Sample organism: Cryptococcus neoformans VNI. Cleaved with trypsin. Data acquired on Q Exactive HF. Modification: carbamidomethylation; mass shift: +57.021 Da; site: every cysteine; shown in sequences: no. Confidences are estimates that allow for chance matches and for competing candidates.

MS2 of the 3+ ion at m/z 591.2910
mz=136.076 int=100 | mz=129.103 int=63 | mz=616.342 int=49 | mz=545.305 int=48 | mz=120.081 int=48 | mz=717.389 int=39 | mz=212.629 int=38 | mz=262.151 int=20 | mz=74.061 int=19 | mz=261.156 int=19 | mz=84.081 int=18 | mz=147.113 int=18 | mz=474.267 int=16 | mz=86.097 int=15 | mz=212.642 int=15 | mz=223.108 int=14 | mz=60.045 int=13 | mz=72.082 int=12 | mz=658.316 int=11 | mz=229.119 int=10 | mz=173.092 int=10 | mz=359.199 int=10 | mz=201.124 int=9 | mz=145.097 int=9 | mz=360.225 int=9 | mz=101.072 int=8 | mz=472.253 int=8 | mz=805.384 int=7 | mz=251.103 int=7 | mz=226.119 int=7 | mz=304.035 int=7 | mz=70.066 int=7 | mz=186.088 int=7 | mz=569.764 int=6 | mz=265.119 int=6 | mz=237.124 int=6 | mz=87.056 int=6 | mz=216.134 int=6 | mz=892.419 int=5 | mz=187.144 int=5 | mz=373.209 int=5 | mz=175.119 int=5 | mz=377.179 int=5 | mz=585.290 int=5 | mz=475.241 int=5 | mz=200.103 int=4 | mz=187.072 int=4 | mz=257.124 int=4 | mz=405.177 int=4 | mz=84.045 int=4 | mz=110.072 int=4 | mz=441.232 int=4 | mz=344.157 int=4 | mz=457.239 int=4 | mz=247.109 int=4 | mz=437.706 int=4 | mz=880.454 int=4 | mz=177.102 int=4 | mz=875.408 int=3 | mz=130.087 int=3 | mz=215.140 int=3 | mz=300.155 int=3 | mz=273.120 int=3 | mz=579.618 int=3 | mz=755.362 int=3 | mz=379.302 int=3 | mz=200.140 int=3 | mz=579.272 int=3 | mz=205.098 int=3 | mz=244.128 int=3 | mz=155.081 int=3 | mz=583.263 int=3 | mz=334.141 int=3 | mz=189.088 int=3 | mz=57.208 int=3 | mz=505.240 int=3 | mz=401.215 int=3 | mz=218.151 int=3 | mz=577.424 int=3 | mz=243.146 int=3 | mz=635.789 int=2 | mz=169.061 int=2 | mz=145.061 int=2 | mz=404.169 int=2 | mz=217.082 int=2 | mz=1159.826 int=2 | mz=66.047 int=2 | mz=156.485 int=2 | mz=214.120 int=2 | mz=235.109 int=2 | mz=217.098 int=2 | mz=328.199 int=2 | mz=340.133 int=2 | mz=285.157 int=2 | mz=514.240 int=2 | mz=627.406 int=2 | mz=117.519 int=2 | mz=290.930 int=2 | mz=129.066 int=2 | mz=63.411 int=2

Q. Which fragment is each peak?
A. 147.113 y1 +K | 74.061 y1 2+ | 261.156 y2 +N | 360.225 y3 +V | 474.267 y4 +N | 545.305 y5 +A | 616.342 y6 +A | 717.389 y7 +T | 359.199 y7 2+ | 880.454 y8 +Y | 216.134 b2 +KS | 401.215 b4 +GQ | 472.253 b5 +A | 658.316 b7 +EG | 805.384 b8 +F | 892.419 b9 +S | 129.103 y1-H2O | 130.087 y1-NH3 | 243.146 y2-H2O | 244.128 y2-NH3 | 457.239 y4-NH3 | 475.241 y9-H2O 2+ | 437.706 b9-H2O 2+ | 569.764 b11-H2O 2+ | 585.290 precursor-H2O 3+ | 145.061 internal-SG | 145.097 internal-TA-CO | 155.081 internal-TA-H2O | 169.061 internal-EG-H2O | 173.092 internal-TA | 177.102 internal-GF-CO | 186.088 internal-GQ | 187.072 internal-EG | 200.103 internal-QA | 205.098 internal-GF | 214.120 internal-NV | 217.098 internal-FS-H2O | 223.108 internal-SY-CO | 235.109 internal-FS | 237.124 internal-YT-CO | 247.109 internal-YT-H2O | 251.103 internal-SY | 257.124 internal-GQA | 265.119 internal-YT | 273.120 internal-SGQ | 285.157 internal-ANV | 334.141 internal-EGF | 344.157 internal-SGQA | 405.177 internal-AEGF | 60.045 Imm-S | 72.082 Imm-V | 84.045 Imm-E-H2O | 84.081 Imm-K-NH3 | 87.056 Imm-N | 101.072 Imm-Q | 120.081 Imm-F | 136.076 Imm-Y

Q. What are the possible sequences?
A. {"KSGQAEGFSYTAANVNK": "99%"}

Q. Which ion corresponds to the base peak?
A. m/z 136.076 is Imm-Y: the immonium ion of tyrosine.

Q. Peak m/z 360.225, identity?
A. Peak m/z 360.225 -> y3: the last 3 residues (VNK), charge 1+.